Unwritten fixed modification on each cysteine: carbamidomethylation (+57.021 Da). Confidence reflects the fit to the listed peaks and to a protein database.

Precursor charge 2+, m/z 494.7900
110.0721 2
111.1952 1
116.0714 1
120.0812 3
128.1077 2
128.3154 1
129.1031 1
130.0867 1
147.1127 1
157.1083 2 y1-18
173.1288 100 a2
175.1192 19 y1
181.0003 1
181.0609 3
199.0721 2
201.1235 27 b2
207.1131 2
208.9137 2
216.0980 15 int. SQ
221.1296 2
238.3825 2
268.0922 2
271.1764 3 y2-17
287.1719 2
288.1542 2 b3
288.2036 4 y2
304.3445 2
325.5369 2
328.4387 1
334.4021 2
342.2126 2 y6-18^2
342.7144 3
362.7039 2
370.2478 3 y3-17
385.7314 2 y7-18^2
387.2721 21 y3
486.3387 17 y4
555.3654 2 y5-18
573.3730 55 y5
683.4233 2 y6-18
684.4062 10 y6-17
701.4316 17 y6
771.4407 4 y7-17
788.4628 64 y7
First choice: SLSQSVVLR
Conf.: high
Other contenders: nothing close
Backbone bonds with an ion: 7 of 8; Neutral mass: 987.565 Da; Order not shown by the fragments: S1-L2

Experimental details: The sample comes from Homo sapiens. The data were collected using HCD fragmentation.